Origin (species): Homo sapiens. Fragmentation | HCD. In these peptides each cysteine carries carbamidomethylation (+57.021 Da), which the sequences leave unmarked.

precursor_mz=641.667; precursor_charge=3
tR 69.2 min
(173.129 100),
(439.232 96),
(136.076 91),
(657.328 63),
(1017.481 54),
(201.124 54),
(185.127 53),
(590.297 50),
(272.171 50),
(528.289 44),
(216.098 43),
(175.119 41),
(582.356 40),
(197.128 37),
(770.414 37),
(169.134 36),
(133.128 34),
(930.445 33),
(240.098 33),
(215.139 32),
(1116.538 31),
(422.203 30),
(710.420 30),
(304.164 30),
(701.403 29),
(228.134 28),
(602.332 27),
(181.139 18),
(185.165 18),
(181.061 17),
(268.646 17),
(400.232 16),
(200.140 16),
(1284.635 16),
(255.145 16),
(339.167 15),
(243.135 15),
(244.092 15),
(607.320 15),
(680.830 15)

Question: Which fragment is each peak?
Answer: 173.129 (a_2+) | 175.119 (y_1+) | 201.124 (b_2+) | 228.134 (internal-VAG) | 255.145 (y_2-NH3+) | 272.171 (y_2+) | 400.232 (y_3+) | 439.232 (internal-PVAGN) | 528.289 (y_4+) | 657.328 (y_5+) | 770.414 (y_6+) | 930.445 (y_7+) | 1017.481 (y_8+) | 1116.538 (y_9+) | 1284.635 (y_11+)

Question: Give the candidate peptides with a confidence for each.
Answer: TVPVAGNPAVSCLEQQPR, secure

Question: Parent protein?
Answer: Huntingtin (HTT, P42858), residues 2515 to 2532.

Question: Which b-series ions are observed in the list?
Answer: b2.